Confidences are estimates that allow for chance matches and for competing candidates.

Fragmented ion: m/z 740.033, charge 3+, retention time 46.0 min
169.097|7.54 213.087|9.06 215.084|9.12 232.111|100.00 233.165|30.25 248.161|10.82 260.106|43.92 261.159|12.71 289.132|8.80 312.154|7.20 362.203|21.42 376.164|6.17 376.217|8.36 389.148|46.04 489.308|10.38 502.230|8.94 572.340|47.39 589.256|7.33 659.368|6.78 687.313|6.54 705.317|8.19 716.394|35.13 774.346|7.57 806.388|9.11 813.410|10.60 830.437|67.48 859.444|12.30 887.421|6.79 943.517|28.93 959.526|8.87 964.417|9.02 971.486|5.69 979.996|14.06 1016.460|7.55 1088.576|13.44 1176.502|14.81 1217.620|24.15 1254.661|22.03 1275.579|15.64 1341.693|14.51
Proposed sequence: C[Carbamidomethyl]VEISC[Carbamidomethyl]KSPDVINGSPISQK (secure, 99%)
Theoretical neutral mass: 2217.0770 Da
Bond coverage: 13 of 19
Protein match: Complement factor H (CFH, P08603)
Location: 205-224
Species: Homo sapiens
Observed mass: 2217.077 Da
Order taken from the database: C1-V2, C6-K7, P9-D10, P16-I17, S18-K20
Peak identities:
362.203: y3
572.340: y5
659.368: y6
716.394: y7
830.437: y8
943.517: y9
1254.661: y12
1341.693: y13
979.996: y18²⁺
260.106: b2
389.148: b3
502.230: b4
589.256: b5
964.417: b8
1176.502: b10
1275.579: b11
813.410: y8-NH3
971.486: y18-NH3²⁺
232.111: a2
213.087: PD internal
289.132: C[Carbamidomethyl]K internal
312.154: PDV internal
376.164: SC[Carbamidomethyl]K internal

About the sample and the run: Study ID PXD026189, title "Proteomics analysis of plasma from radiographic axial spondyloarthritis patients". The sample was sourced from Homo sapiens. For digestion, trypsin was used. Instrument: Q Exactive HF.